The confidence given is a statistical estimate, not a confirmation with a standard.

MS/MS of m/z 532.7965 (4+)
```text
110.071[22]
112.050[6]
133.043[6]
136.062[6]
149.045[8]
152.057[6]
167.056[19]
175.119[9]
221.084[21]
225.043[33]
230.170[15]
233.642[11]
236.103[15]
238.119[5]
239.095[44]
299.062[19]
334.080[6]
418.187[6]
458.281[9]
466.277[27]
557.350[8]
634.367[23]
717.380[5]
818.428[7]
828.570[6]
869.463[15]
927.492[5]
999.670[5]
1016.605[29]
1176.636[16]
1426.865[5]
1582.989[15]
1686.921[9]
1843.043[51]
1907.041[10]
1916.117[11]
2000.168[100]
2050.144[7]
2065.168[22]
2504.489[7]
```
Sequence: [TMT6plex]-K[TMT6plex]LQAQM[Oxidation]K[TMT6plex]DC[Carbamidomethyl]M[Oxidation]R [60%]; or something unlisted [40%]
Explained peaks: 133.043 [immonium C(cam)] | 175.119 [y1] | 230.170 [cleaved tag] | 418.187 [y3-CH4SO] | 828.570 [b3] | 1582.989 [b8-CH4SO]

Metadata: Species of origin: Homo sapiens. Experimental condition: strain: SPC2 induced pluripotent stem cell line; material: iPSC-derived alveolar epithelial type 2 cells; time: day 113 of differentiation; medium: CK+DCI medium, 3D Matrigel alveolospheres. The sample was digested using trypsin. Data were collected on Q Exactive HF-X. The software merged each recognised isotope cluster into one peak at charge 1.